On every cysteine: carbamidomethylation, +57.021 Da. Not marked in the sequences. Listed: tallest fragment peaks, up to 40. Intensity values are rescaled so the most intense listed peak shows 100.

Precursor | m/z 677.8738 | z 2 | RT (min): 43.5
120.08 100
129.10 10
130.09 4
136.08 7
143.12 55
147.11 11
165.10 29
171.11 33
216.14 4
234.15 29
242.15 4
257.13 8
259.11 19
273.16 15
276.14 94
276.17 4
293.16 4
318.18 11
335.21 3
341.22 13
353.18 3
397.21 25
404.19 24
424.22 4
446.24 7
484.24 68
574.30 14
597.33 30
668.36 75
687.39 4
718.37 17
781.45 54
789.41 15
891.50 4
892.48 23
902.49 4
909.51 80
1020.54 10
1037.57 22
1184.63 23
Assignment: AVFQQIALSYSK - confident
Modified residues: none | Molecular formula: C63H99N15O18 | Theoretical neutral mass: 1353.7293 Da | Mass error: +2.8 ppm | Bonds covered: 10 of 11 | From protein: Carboxypeptidase D (CPD, O75976) | Location: 698-709 | Residues whose order the peaks leave open: A1-V2
Fragment matches: Imm-F at 120.08, y1-H2O at 129.10, y1-NH3 at 130.09, Imm-Y at 136.08, a2 at 143.12, y1 at 147.11, b2 at 171.11, y2-H2O at 216.14, y2 at 234.15, QI internal at 242.15, QQ internal at 257.13, FQ internal at 276.14, b3 at 318.18, y3 at 397.21, FQQ internal at 404.19, b4 at 446.24, y4 at 484.24, b5 at 574.30, y5 at 597.33, y6 at 668.36, b6 at 687.39, y7 at 781.45, y8-H2O at 891.50, y8-NH3 at 892.48, y8 at 909.51, y9-NH3 at 1020.54, y9 at 1037.57, y10 at 1184.63

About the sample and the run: Sample source (organism): Homo sapiens. The method of fragmentation was HCD.